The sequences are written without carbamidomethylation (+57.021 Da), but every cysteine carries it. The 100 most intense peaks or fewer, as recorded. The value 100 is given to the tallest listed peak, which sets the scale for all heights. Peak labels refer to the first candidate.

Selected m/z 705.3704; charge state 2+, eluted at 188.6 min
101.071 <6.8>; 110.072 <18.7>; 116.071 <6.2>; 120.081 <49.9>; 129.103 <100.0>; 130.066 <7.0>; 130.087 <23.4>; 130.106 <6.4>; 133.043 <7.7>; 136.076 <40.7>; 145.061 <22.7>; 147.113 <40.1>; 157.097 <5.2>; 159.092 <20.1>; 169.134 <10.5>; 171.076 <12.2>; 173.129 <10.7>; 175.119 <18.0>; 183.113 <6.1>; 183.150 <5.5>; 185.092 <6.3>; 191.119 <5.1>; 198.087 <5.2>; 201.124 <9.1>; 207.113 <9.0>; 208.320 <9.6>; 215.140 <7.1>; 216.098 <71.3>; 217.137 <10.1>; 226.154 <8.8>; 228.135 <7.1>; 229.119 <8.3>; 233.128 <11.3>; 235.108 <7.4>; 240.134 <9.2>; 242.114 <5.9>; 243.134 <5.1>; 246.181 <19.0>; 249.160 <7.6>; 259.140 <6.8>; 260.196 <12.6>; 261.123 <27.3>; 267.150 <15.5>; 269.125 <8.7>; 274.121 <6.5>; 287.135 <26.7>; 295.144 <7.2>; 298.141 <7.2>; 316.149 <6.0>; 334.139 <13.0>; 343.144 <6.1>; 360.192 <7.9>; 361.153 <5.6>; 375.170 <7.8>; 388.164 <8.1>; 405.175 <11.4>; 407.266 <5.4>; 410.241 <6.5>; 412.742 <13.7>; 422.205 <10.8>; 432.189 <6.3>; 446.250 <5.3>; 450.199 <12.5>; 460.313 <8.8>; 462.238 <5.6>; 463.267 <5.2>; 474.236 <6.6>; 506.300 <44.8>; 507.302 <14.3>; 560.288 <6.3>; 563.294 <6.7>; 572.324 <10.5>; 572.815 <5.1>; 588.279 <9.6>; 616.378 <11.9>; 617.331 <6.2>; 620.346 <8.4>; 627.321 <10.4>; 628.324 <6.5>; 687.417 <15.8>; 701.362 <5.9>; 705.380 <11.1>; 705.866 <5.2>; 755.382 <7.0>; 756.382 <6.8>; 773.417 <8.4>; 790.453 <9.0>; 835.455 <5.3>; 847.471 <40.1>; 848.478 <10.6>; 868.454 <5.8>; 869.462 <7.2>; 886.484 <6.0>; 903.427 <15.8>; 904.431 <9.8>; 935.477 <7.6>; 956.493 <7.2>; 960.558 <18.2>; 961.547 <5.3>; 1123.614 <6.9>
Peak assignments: y1-H2O (129.103), y1-NH3 (130.087), y1-H2O M+1 (130.106), imm(C(cam)) (133.043), imm(Y) (136.076), b2 (145.061), y1 (147.113), b3-H2O (198.087), b3 (216.098), IGG internal (228.135), a4 (259.140), y2 (260.196), b4-H2O (269.125), b4 (287.135), ICS-H2O internal (343.144), ICS internal (361.153), GGIC internal (388.164), a5 (422.205), b5-H2O (432.189), b5 (450.199), y4 (460.313), y5 (620.346), p++ (705.380), y7-NH3 (773.417), y7 (790.453), y8 (847.471), y8 M+1 (848.478), y9 (960.558), y10 (1123.614)
Match: SGAAYIGGICSLLK (0.99)
PTMs: only the fixed ones | Formula: C62H104N16O19S | Theoretical neutral mass: 1408.7384 Da | Precursor mass error: -8.6 ppm | Intensity explained: 43% | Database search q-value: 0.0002 | Species: Felis catus | Stretches of unproven order: S1-G2, G8-I9, S11-L12
Probably mixed in: KMDVGGLSDPYVK, charge 2, m/z 704.86; its peaks: y2 (246.181), b3 (375.170), b4 (474.236), y4 (506.300), b6 (588.279), b7 (701.362), b9 (903.427)

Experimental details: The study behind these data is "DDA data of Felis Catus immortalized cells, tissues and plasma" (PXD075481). Sample species: Felis catus. Proteins were subjected to digestion with trypsin. MS2 spectra: HCD, acquired on Q Exactive HF.